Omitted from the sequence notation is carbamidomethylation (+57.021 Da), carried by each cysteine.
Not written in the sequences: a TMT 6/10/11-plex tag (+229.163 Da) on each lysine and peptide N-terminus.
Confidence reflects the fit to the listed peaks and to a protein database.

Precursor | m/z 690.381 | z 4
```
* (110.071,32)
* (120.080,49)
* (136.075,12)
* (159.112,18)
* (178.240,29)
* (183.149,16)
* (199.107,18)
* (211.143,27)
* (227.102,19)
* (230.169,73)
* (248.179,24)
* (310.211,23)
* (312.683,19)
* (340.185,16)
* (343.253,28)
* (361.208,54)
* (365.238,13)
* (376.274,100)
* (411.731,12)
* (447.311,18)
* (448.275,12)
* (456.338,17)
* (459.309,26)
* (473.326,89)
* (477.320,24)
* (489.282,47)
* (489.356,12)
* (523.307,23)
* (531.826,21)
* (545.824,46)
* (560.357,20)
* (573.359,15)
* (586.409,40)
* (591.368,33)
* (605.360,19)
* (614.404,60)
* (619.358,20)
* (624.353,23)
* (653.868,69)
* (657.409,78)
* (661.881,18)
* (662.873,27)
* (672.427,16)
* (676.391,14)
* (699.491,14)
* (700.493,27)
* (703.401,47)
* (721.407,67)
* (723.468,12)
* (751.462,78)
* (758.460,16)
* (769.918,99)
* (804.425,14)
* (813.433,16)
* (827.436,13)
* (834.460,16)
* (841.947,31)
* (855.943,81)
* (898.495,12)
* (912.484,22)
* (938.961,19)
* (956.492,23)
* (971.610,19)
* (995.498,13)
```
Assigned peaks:
* 376.274 = y1
* 523.307 = y2
* 624.353 = y3
* 312.683 = y3(2+)
* 721.407 = y4
* 361.208 = y4(2+)
* 411.731 = y5(2+)
* 614.404 = b4
* 751.462 = b5
* 489.282 = b7(2+)
* 545.824 = b8(2+)
* 619.358 = b9(2+)
* 662.873 = b10(2+)
* 769.918 = b12(2+)
* 827.436 = b13(2+)
* 855.943 = b14(2+)
* 912.484 = b15(2+)
* 459.309 = y2-64
* 560.357 = y3-64
* 657.409 = y4-64
* 703.401 = y4-18
* 758.460 = y5-64
* 653.868 = b10-18(2+)
* 473.326 = a3
* 586.409 = a4
* 723.468 = a5
* 199.107 = internal TP
* 227.102 = internal PE
* 340.185 = internal PEL
* 110.071 = immonium H
* 120.080 = immonium F
* 230.169 = tag ion
ID: GITLHPELFSVDN(+0.98)GLLTPTM(+15.99)K
Confidence in the match: 98%
Mods: deamidation on N13 and oxidation on M20; Molecular formula: C119[13C]8H206N26[15N]2O37S; Calculated monoisotopic mass: 2757.5028 Da; Share of listed intensity explained: 69%; Bond coverage: 15 of 20; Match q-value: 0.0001

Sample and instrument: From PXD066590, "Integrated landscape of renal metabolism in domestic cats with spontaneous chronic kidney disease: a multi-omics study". The sample derives from Felis catus. The proteins underwent trypsin digestion. Acquisition was done on Orbitrap Fusion Lumos.